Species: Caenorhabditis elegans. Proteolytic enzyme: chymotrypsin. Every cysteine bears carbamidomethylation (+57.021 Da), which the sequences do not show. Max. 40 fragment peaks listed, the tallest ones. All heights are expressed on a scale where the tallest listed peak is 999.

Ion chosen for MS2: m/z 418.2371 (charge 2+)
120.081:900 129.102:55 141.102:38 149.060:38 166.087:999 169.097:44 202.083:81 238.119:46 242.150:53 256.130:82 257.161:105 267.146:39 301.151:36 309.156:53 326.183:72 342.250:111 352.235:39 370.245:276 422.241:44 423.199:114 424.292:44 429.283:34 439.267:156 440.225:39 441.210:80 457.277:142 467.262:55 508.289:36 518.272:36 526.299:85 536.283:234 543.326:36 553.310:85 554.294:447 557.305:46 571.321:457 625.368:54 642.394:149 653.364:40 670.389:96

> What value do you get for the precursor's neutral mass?
Result 834.460 Da; calc: (m/z − 1.00728) × 2.

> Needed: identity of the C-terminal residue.
F (phenylalanine).

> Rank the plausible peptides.
KGALSNVF
Match confidence: 0.99

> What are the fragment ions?
120.081 → Imm-F
166.087 → y1
169.097 → b2-NH3
202.083 → internal-SN
242.150 → internal-GAL
257.161 → b3
301.151 → internal-SNV
342.250 → a4
352.235 → b4-H2O
370.245 → b4
429.283 → a5
439.267 → b5-H2O
457.277 → b5
543.326 → a6
553.310 → b6-H2O
554.294 → b6-NH3
571.321 → b6
642.394 → a7
653.364 → b7-NH3
670.389 → b7

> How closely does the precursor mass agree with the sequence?
Computed m/z 418.2373, giving -0.4 ppm error.

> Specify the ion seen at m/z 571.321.
Peak at m/z 571.321, assigned b6: the first 6 residues (KGALSN), charge 1+.

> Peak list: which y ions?
y1.